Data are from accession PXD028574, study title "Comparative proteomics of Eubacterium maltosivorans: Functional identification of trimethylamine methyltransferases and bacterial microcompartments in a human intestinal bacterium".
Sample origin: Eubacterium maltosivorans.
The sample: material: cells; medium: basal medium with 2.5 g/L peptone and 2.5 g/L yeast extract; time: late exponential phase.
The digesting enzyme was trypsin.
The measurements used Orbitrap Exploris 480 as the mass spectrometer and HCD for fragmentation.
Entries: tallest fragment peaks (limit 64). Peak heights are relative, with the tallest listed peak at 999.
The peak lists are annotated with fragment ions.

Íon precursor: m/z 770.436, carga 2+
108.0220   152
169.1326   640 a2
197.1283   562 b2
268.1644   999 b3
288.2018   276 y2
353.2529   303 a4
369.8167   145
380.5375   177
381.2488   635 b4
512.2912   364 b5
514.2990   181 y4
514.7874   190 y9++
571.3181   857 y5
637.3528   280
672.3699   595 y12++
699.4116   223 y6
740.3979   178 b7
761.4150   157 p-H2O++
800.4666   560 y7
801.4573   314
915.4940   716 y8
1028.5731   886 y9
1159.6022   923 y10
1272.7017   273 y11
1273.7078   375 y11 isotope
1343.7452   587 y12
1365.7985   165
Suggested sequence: PVALMLDTKGPEIR
Confidence: 0.90
Theoretical neutral mass: 1538.8490 Da | Source protein: Pyruvate kinase (pyk, A0A4P9C721) | Residues: 60-73 | Species: Eubacterium maltosivorans | Cleavage: one end was not made by the enzyme